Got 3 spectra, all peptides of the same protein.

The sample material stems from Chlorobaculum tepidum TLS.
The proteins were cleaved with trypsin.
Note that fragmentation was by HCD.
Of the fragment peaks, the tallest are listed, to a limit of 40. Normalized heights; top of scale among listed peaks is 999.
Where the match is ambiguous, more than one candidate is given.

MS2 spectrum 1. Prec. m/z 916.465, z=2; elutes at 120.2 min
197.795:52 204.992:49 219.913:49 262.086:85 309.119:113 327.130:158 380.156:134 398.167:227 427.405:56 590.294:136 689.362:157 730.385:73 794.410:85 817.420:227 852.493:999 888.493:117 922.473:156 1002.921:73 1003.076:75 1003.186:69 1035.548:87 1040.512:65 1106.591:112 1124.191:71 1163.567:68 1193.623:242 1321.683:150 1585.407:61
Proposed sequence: [-17.0265]-QQSALQSAIQAYQKER 0.99
Assigned peaks: b3-H2O (309.119), b3 (327.130), b4-H2O (380.156), b4 (398.167), y6 (794.410), y7 (922.473), y8 (1035.548), y9 (1106.591), y10 (1193.623), y11 (1321.683)

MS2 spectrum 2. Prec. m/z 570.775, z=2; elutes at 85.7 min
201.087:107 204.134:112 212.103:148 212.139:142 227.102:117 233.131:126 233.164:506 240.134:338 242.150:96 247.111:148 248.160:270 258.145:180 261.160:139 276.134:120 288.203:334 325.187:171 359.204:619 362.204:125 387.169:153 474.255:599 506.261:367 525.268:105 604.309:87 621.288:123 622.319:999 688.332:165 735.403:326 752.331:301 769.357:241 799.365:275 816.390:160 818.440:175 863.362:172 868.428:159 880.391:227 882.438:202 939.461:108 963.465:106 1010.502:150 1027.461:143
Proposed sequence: IFQMM[+15.9949]PETK 0.95
Assigned peaks: a2 (233.164), y2 (248.160), b2 (261.160), y4 (474.255), y5 (621.288), y6-CH4SO (688.332), y6 (752.331), y7-CH4SO (816.390), y7-NH3 (863.362), y7 (880.391), y8-CH4SO (963.465), y8 (1027.461)
Looks chimeric with: AAVAEEMAAVHDNDLR, 3+, precursor 571.27. Ions: b3 (242.150), y2 (288.203), y6 (769.357), y7 (868.428), y8 (939.461), y9 (1010.502)

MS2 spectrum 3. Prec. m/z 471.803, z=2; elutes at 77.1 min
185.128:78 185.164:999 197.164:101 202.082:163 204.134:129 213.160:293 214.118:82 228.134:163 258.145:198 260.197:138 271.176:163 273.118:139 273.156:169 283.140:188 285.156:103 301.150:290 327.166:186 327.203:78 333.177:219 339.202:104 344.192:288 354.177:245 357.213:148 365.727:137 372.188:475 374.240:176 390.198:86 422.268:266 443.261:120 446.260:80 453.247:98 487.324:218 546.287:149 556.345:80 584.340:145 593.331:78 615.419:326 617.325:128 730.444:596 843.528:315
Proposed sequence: VLDKLNIK 0.99
Assigned peaks: a2 (185.164), b2 (213.160), int(LN) (228.134), y2 (260.197), y3-NH3 (357.213), y6++ (365.727), y3 (374.240), y7++ (422.268), y4 (487.324), y5 (615.419), y6 (730.444), y7 (843.528)
Looks chimeric with: VILAGVGEGK, 2+, precursor 471.78. Ions: y2 (204.134), y3 (333.177), y4 (390.198), y6 (546.287), y7 (617.325)

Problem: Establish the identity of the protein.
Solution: Outer membrane protein OmpH (ompH, Q8KFR8).

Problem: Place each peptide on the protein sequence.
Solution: IFQMMPETK (55-63), QQSALQSAIQAYQKER (83-98), VLDKLNIK (176-183).

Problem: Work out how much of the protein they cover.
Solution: Of the 183 residues in the protein, the peptides cover 33, or 18%.